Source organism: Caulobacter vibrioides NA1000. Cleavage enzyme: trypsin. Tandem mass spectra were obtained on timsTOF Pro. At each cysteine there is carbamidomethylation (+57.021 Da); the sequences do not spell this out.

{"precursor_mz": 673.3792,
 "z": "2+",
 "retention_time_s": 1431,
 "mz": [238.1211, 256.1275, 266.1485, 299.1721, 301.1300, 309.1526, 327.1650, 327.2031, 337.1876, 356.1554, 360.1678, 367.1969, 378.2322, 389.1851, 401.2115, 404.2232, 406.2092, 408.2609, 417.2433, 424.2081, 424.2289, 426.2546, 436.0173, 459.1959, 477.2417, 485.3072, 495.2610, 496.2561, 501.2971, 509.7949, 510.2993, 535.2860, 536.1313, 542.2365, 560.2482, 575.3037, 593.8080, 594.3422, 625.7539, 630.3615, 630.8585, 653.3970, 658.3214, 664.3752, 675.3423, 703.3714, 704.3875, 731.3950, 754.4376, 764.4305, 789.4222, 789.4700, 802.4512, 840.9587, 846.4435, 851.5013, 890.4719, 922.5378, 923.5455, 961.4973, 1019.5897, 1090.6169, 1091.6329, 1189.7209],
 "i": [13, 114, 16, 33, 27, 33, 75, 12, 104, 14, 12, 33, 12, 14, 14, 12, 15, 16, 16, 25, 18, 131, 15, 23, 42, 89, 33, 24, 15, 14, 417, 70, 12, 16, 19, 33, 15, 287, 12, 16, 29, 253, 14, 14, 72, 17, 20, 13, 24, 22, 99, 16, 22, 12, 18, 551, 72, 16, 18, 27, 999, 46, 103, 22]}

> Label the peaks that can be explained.
- 238.1211: b3-H2O
- 256.1275: b3
- 266.1485: internal-PAP
- 299.1721: a4
- 309.1526: b4-H2O
- 327.1650: b4
- 327.2031: y7(2+)
- 337.1876: internal-APAP
- 367.1969: internal-PAPT
- 406.2092: b5-H2O
- 417.2433: y9-H2O(2+)
- 426.2546: y9(2+)
- 477.2417: b6-H2O
- 485.3072: y5
- 495.2610: b6
- 501.2971: y11-H2O(2+)
- 510.2993: y11(2+)
- 535.2860: internal-PAPAPT
- 594.3422: y13(2+)
- 653.3970: y7
- 664.3752: precursor-H2O(2+)
- 675.3423: b8-H2O
- 754.4376: y8
- 851.5013: y9
- 922.5378: y10
- 923.5455: y10 M+1
- 1019.5897: y11
- 1090.6169: y12

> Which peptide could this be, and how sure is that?
SAPAPAPTPAPVAAK
ID confidence: near certain, 99%
Other candidates: none found